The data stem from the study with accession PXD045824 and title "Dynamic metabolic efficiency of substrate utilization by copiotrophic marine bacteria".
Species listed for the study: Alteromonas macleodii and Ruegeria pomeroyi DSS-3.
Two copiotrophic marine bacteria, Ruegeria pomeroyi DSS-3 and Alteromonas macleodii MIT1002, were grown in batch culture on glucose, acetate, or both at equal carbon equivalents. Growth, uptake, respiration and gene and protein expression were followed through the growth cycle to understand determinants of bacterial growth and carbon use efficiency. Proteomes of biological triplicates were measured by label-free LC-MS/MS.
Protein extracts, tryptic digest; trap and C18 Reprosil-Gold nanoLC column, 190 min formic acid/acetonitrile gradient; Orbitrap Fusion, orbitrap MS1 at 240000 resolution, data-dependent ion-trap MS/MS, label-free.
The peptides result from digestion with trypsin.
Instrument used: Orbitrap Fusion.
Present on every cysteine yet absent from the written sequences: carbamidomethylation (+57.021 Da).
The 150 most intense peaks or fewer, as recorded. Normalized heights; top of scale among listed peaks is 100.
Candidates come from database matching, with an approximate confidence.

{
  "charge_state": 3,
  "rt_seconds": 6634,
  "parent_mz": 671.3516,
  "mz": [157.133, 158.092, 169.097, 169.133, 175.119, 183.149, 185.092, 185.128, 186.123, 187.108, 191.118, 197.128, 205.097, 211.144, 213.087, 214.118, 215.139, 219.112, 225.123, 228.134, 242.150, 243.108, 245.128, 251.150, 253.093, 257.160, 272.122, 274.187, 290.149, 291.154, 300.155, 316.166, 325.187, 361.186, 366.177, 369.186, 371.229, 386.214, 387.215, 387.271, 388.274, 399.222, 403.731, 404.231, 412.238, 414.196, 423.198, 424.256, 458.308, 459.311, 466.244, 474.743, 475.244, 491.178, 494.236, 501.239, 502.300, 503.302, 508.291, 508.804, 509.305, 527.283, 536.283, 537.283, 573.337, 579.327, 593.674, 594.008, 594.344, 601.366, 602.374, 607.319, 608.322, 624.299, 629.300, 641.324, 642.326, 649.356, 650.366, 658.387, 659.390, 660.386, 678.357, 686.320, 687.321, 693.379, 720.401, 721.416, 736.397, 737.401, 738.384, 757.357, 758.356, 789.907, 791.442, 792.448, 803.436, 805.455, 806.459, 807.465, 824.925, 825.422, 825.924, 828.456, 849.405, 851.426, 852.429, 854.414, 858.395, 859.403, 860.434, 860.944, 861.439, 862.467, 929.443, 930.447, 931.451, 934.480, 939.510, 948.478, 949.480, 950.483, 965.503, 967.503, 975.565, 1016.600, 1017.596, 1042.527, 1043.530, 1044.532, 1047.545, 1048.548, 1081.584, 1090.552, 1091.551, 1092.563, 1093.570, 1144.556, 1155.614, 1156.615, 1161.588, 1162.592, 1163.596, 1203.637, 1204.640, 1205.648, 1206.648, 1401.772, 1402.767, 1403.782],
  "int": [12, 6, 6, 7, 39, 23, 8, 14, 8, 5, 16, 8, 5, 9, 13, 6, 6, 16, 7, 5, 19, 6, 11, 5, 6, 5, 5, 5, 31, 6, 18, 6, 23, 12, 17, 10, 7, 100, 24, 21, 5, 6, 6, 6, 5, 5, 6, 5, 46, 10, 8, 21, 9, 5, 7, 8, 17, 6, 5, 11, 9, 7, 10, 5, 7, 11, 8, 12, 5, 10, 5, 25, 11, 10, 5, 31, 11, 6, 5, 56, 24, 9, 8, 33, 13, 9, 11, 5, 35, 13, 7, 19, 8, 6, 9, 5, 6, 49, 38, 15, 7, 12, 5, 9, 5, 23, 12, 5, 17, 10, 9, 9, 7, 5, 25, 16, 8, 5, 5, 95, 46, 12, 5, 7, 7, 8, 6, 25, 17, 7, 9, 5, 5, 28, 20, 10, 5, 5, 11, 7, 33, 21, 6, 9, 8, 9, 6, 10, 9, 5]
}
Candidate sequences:
1) IADVGANPINVPDYDGLLR (99%)
PTMs: none | Elemental formula: C89H142N24O29 | Calculated mass: 2011.0375 Da | Intensity explained: 32% | Bonds covered: 14 of 18 | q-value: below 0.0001 | Protein match: Methyltransferase, FkbM family (SPO2020, Q5LRV3) | Residues: 38-56 | Observed mass: 2011.033 Da | Stretches of unproven order: I1-A2, G5-A6, G16-L18
Peak identities: 175.119 = y1 | 458.308 = y4 | 573.337 = y5 | 736.397 = y6 | 851.426 = y7 | 948.478 = y8 | 474.743 = y8++ | 1047.545 = y9 | 1161.588 = y10 | 185.128 = b2 | 300.155 = b3 | 399.222 = b4 | 527.283 = b6 | 641.324 = b7 | 738.384 = b8 | 965.503 = b10 | 158.092 = y1-NH3 | 1144.556 = y10-NH3 | 624.299 = b7-NH3 | 157.133 = a2 | 371.229 = a4 | 228.134 = int VGA | 243.108 = int GAN | 272.122 = int DVG | 325.187 = int NPI | 424.256 = int PINV | 491.178 = int PDYD | 459.311 = y4 13C | 475.244 = y8++ 13C | 642.326 = b7 13C | 737.401 = y6 13C | 852.429 = y7 13C | 949.480 = y8 13C | 950.483 = y8 13C2 | 1048.548 = y9 13C | 1162.592 = y10 13C | 1163.596 = y10 13C2
Looks chimeric with: LQVEHPVTEGIFGVDLVR [z=3] - 242.150 = b2 | 274.187 = y2 | 387.271 = y3 | 502.300 = y4 | 601.366 = y5 | 607.319 = b5 | 658.387 = y6 | 803.436 = b7 | 805.455 = y7 | 975.565 = y9 | 1090.552 = b10 | 1203.637 = b11 | 1205.648 = y11 | 1401.772 = y13